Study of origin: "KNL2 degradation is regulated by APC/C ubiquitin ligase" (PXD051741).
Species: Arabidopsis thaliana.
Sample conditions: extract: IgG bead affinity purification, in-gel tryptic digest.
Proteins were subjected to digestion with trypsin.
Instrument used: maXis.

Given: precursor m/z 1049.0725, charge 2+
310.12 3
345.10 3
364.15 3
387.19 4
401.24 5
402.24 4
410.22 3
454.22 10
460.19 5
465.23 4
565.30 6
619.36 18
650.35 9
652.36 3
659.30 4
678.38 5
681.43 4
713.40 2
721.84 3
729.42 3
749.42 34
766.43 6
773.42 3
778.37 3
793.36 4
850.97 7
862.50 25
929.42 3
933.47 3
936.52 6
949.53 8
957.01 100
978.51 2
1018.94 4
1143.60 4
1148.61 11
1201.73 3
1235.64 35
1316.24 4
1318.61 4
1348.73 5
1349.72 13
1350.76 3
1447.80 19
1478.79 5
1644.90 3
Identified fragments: 619.36 is y5, 766.43 is y6 +F, 936.52 is y8 +GL, 1148.61 is y10 +PD, 1235.64 is y11 +S, 1348.73 is y12 +I, 1447.80 is y13 +V, 850.97 is y16²⁺ +GPV, 957.01 is y18²⁺ +PD, 454.22 is b5, 650.35 is b7 +PV, 749.42 is b8 +V, 862.50 is b9 +I, 949.53 is b10 +S, 1478.79 is b15, 1143.60 is b12-H2O, 565.30 is PDGPVV internal
Suggested sequence: ALPDGPVVISPDGLFPSLFR (0.99)
Mods: none
Chemical formula: C99H153N23O27
Precursor error: -0.1 ppm
Matched intensity: 73%
Backbone bonds with an ion: 10 of 19
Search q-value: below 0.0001
Residues whose order the peaks leave open: A1-L2, P3-D4, P6-V7, P11-D12, G13-L14, P16-R20